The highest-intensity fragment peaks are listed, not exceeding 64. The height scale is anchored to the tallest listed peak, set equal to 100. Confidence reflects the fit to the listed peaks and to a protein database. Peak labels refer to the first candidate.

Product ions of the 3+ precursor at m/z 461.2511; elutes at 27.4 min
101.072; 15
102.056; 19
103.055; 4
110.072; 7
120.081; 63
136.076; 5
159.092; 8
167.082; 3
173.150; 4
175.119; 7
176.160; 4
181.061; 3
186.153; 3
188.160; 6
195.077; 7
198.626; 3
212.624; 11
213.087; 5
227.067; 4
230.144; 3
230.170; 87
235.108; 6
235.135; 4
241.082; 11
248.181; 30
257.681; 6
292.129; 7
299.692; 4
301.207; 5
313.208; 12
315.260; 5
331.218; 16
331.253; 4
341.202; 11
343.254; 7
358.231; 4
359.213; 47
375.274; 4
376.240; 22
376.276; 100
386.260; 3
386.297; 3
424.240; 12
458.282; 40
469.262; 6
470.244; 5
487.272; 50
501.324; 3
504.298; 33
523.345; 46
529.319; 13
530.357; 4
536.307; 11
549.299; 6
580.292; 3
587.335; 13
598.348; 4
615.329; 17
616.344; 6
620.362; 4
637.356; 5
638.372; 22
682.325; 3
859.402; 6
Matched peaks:
376.28 → y1 +K[TMT6plex]
523.35 → y2 +F
638.37 → y3 +D
359.21 → b1 +[TMT6plex]-E
487.27 → b2 +Q
615.33 → b3 +Q
859.40 → b5 +ED
620.36 → y3-H2O
469.26 → b2-H2O
470.24 → b2-NH3
331.22 → a1
587.34 → a3
101.07 → imm Q
102.06 → imm E
120.08 → imm F
230.17 → cleaved tag
Match: [TMT6plex]-EQQEDFK[TMT6plex]
Estimated confidence: secure
Modifications: a TMT 6/10/11-plex tag on the N-terminus and a TMT 6/10/11-plex tag on K7
Monoisotopic mass: 1380.7291 Da
Precursor error: +1.7 ppm
Matched intensity: 58%
Backbone bonds with an ion: 6 of 6
From protein: Myosin light chain 1/3, skeletal muscle isoform (Myl1, P05977)
Location: 44-50
Taxon: Mus musculus
Order not shown by the fragments: none

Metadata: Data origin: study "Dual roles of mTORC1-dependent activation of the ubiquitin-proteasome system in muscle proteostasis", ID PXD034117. This sample is of Mus musculus origin. Recorded for this sample: material: skeletal muscle. Enzyme: trypsin. The mass spectrometer was Q Exactive HF.